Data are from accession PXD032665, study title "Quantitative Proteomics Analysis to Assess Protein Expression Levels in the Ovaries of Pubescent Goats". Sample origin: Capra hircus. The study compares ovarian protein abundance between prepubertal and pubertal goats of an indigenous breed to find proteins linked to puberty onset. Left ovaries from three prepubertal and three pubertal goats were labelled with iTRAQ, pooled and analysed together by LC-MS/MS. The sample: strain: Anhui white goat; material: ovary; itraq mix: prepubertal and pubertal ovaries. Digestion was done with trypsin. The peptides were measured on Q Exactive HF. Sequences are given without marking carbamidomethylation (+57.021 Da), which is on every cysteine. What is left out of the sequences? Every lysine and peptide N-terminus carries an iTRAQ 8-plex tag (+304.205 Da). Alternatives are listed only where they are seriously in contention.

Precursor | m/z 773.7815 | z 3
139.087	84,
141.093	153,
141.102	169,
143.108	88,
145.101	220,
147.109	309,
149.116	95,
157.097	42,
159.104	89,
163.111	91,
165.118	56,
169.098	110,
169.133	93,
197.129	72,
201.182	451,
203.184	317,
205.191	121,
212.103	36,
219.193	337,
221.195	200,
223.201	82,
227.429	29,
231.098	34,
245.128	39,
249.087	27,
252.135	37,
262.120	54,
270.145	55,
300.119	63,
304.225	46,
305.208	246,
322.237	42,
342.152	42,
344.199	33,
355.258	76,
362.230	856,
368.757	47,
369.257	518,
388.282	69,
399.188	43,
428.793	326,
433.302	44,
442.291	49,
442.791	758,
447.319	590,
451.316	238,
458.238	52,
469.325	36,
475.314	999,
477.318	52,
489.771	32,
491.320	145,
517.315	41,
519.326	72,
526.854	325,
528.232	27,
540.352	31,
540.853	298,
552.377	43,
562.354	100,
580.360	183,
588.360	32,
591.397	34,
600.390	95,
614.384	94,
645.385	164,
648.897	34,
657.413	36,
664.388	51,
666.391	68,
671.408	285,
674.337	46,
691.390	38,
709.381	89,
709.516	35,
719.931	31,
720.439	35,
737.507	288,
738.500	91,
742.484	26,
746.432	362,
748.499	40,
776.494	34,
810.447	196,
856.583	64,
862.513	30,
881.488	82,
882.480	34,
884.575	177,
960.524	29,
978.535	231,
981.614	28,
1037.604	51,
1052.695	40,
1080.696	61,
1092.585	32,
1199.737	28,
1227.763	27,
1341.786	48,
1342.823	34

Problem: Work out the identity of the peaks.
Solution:
451.316	y1 +K
580.360	y2 +E
810.447	y4 +TE
881.488	y5 +A
978.535	y6 +P
489.771	y6++
1092.585	y7 +N
737.507	b1 +K
369.257	b1++
884.575	b2 +F
442.791	b2++
491.320	b3++ +P
1080.696	b4 +V
540.853	b4++
1227.763	b5 +F
614.384	b5++
671.408	b6++ +N
719.931	b7++ +P
433.302	y1-H2O
562.354	y2-H2O
691.390	y3-H2O
960.524	y6-H2O
709.381	y10-H2O++
709.516	a1
856.583	a2
1052.695	a4
252.135	PAT-H2O internal
270.145	PAT internal
399.188	PATE internal
458.238	PVFN internal
305.208	whole tag
720.439	b7++ isotope

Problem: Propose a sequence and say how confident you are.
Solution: KFPVFNPATEEK 0.99

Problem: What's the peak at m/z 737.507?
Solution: Ion b1 is the peak at m/z 737.507: the first residue (K), charge 1+.